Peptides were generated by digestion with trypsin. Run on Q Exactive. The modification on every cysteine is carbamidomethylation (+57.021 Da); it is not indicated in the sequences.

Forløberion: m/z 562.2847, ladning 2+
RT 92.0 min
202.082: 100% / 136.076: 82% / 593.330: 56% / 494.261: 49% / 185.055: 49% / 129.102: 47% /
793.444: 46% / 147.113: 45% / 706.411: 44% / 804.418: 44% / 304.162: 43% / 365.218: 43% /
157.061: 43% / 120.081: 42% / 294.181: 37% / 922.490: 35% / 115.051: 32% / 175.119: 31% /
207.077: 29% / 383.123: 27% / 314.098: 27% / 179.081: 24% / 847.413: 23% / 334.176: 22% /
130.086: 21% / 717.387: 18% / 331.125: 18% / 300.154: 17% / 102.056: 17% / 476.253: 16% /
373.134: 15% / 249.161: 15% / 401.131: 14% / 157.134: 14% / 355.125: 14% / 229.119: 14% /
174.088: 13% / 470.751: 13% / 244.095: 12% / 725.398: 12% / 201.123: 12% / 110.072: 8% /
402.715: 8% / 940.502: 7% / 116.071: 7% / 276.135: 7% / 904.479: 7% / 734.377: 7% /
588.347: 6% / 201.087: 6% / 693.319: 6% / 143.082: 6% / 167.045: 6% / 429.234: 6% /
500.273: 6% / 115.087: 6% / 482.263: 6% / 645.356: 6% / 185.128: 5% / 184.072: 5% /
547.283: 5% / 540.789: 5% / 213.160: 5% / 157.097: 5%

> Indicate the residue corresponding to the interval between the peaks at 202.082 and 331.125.
With a residue mass of 129.043, glutamate (E) matches the gap of 129.043.

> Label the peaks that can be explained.
y1 at 147.113 | y2 at 294.181 | y3 at 365.218 | y4 at 494.261 | y5 at 593.330 | y6 at 706.411 | y7 at 793.444 | y8 at 922.490 | b2 at 202.082 | b3 at 331.125 | y1-H2O at 129.102 | y1-NH3 at 130.086 | y4-H2O at 476.253 | y8-H2O at 904.479 | b2-H2O at 184.072 | b2-NH3 at 185.055 | b3-NH3 at 314.098 | b4-NH3 at 401.131 | a2 at 174.088 | EA internal at 201.087 | SL internal at 201.123 | LV internal at 213.160 | VE internal at 229.119 | NE internal at 244.095 | VEA internal at 300.154 | ESLV internal at 429.234 | E immonium at 102.056 | F immonium at 120.081

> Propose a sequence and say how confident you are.
SNESLVEAFK (prob. 0.99)

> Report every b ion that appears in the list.
b2 and b3.

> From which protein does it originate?
Coatomer subunit beta' (SHCRBa_161_F21_R_50, A0A059Q1F3, Saccharum hybrid), residues 832 to 841.

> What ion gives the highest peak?
Ion: b2. m/z: 202.082. Corresponds to the first 2 residues (SN), charge 1+.